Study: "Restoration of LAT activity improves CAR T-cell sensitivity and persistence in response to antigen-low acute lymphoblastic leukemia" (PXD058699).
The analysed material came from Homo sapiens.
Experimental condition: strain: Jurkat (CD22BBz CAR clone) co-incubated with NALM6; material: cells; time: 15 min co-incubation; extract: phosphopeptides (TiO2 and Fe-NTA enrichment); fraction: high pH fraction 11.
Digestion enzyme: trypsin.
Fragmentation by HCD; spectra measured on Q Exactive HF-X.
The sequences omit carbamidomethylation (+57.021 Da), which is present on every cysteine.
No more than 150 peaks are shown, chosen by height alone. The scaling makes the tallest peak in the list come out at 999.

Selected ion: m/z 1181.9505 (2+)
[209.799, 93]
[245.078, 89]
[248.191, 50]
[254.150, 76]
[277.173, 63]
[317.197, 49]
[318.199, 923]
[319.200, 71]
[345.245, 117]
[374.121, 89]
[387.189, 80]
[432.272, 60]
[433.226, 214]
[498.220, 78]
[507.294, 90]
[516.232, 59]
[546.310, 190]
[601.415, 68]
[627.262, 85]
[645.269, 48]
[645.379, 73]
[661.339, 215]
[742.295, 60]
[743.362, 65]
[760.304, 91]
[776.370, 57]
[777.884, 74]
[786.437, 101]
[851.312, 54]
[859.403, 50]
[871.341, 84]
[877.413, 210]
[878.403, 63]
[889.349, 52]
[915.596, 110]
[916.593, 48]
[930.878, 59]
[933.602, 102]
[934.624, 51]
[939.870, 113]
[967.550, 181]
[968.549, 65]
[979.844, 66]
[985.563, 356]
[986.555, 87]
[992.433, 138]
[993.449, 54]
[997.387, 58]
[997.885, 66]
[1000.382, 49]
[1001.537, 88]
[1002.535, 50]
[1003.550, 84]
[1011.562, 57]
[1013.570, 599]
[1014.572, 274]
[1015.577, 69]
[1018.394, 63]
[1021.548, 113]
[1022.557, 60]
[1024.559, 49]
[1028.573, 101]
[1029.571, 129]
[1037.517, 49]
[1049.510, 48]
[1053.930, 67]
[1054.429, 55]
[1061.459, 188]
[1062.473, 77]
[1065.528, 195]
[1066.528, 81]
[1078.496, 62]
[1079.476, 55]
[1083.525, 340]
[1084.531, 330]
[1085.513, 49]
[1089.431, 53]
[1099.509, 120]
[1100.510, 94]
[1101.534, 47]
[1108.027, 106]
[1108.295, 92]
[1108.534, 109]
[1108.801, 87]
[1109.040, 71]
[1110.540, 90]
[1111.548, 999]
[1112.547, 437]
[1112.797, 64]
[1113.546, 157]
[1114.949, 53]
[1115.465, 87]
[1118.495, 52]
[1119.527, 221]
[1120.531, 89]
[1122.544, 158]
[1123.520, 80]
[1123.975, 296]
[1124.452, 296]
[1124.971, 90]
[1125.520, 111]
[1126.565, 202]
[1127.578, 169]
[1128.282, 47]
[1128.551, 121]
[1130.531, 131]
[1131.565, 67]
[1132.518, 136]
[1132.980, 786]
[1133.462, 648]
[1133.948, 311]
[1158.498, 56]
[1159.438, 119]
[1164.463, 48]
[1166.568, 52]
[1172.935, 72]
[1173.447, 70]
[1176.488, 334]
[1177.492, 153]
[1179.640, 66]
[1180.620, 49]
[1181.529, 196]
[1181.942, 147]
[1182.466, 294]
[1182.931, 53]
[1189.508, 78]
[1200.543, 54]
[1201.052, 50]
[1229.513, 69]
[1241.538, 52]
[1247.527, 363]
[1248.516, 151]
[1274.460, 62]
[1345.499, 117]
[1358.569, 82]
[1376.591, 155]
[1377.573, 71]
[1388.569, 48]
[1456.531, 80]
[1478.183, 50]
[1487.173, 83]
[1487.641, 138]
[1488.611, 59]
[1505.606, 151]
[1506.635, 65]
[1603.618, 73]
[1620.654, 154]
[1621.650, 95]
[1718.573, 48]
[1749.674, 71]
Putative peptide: GTLDEEDEEADS(+79.97)DTDDIDHR(+6.02)
How sure: firm
Mods: phosphorylation on S12 and a heavy SILAC label on R20
Molecular formula: C82[13C]6H134N25O49P
Monoisotopic mass: 2361.8701 Da
Error: +6.9 ppm
Matched intensity: 29%
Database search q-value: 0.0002
Species: Homo sapiens
Measured neutral mass: 2361.886 Da
Peak annotations:
y2 318.199
y3 433.226
y4 546.310
y5 661.339
y6 776.370
y7 877.413
y8 992.433
y9 1159.438
y10 1274.460
y11 1345.499
b4 387.189
b5 516.232
b6 645.269
b7 760.304
b8 889.349
b9 1018.394
b10 1089.431
y7-H2O 859.403
y9-H3PO4 1061.459
y10-H3PO4 1176.488
y11-H3PO4 1247.527
y12-H2O 1456.531
y13-H3PO4 1505.606
y14-H3PO4 1620.654
y15-H3PO4 1749.674
y16-H3PO4(2+) 939.870
y16-H2O(2+) 979.844
y17-H3PO4(2+) 997.387
y18-H3PO4(2+) 1053.930
b3-H2O 254.150
b5-H2O 498.220
b6-H2O 627.262
b7-H2O 742.295
b8-H2O 871.341
b9-H2O 1000.382
precursor-H2O(2+) 1172.935
precursor(2+) 1181.942
internal DEE 374.121
y2 iso1 319.200
y17-H3PO4(2+) iso1 997.885
y18-H3PO4(2+) iso1 1054.429
precursor-H2O(2+) iso1 1173.447
y10-H3PO4 iso1 1177.492
y14-H3PO4 iso1 1621.650